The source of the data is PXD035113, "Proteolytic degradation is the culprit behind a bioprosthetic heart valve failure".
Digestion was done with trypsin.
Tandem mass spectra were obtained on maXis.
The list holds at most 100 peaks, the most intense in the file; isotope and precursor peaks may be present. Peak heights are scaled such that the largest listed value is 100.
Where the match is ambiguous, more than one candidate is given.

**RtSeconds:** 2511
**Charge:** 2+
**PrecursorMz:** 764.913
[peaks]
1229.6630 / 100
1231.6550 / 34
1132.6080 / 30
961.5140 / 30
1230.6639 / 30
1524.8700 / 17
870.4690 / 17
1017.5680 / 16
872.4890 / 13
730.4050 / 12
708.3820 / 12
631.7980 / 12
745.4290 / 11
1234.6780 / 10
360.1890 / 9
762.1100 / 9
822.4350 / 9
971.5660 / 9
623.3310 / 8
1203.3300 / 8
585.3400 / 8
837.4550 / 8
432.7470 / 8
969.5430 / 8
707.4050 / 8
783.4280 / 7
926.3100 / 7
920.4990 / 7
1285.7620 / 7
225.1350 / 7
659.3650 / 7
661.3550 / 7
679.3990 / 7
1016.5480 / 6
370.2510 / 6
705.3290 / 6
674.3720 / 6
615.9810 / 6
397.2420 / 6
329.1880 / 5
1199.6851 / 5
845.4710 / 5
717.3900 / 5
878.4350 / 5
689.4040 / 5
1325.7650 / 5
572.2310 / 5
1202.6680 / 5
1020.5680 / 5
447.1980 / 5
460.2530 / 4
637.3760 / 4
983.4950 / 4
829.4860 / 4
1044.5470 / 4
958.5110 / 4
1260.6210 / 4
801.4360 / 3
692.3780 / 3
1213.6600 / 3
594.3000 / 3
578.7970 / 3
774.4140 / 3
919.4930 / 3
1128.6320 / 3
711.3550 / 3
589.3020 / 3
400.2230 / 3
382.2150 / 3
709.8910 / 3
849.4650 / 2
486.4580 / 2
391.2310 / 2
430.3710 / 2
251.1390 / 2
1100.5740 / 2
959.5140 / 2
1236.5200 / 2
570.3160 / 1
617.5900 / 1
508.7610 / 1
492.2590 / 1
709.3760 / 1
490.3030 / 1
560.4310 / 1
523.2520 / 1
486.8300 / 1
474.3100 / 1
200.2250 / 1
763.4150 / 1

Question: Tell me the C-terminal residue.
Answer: Lysine, K.

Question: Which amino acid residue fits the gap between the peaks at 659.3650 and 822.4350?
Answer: Difference 163.0700, in line with tyrosine (Y) (residue mass 163.0633).

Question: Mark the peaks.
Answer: 707.4050 = y6+ | 870.4690 = y7+ +Y | 969.5430 = y8+ +V | 1132.6080 = y9+ +Y | 1229.6630 = y10+ +P | 708.3820 = y11++ +W | 659.3650 = b5+ | 822.4350 = b6+ +Y | 689.4040 = y6-H2O+ | 1230.6639 = y10+ iso1

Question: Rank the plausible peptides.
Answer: IWPYVYAFLQTK
ID confidence: near certain, 99%

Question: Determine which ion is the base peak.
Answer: Peak m/z 1229.6630 -> y10+: the last 10 residues (PYVYAFLQTK), charge 1+.

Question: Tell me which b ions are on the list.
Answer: b5 and b6.